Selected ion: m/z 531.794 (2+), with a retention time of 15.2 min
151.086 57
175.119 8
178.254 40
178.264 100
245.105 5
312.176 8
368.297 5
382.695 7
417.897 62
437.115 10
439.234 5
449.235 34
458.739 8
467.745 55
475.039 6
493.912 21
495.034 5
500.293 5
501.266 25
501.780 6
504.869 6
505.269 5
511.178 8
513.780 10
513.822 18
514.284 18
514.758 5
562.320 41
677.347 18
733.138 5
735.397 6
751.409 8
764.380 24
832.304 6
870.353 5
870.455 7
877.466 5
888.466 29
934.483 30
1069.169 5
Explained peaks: y8^2 (467.75), y4 (562.32), y3 (449.24), y8 (934.48), b8 (888.47), b5 (501.27), y6 (764.38), y5 (677.35), b7 (751.41), y1 (175.12), y2 (312.18), y8-H2O^2 (458.74), b8-H2O (870.46), y6^2 (382.70), y7^2 (439.23), y7 (877.47)
Best match: KGLSDIHHR
Confidence: 0.99
Other possibilities: nothing close
Formula: C45H75N17O13 | Intensity explained: 43% | Bond coverage: 8 of 8 | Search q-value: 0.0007 | Protein: Abasic site processing protein HMCES (HMCES, Q96FZ2) | Residues: 204-212 | Protein's organism: Homo sapiens | Precursor neutral mass: 1061.573 Da

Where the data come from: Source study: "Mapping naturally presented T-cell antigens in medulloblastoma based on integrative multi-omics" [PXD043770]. The sample comes from Homo sapiens. Experimental condition: material: brain tumor tissue; clinical group: medulloblastoma; extract: HLA class I immunoprecipitation (W6/32). The experiment did not involve protease digestion of the sample. The measurements used Orbitrap Fusion Lumos as the mass spectrometer and CID for fragmentation.